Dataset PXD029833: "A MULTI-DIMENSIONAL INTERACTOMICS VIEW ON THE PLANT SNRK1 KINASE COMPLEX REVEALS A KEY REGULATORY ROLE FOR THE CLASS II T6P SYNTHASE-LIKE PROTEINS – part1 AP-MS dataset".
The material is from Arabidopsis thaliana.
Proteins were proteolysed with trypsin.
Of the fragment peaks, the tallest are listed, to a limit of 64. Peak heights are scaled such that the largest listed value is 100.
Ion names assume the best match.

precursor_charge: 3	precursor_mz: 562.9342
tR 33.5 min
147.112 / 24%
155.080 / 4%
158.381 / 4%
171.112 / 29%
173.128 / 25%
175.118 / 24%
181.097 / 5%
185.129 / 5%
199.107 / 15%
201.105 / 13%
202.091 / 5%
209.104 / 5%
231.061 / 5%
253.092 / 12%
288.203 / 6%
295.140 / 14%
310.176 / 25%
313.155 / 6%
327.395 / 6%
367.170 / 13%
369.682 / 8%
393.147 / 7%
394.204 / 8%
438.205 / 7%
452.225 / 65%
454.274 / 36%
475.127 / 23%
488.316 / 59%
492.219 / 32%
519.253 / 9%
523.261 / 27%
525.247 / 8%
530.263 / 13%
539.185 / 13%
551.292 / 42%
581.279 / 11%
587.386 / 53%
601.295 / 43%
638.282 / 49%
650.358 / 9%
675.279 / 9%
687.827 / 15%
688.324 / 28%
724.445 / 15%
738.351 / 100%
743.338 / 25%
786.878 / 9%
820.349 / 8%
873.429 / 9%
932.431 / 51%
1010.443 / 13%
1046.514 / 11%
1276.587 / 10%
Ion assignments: 147.112 = y1, 295.140 = b4-H2O, 310.176 = y2, 313.155 = b4, 369.682 = y6++, 394.204 = b5-H2O, 438.205 = y7++, 523.261 = y9++, 530.263 = y4, 601.295 = y5, 638.282 = y11++, 687.827 = y12++, 738.351 = y6, 786.878 = y14++, 932.431 = y8
Candidate peptides:
1. GGPTVDDLGHHAGYYK (0.99)
Theoretical neutral mass: 1685.7798 Da | Precursor mass error: +0.6 ppm | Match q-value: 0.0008 | Precursor neutral mass: 1685.781 Da | Stretches of unproven order: P3-T4, G13-Y14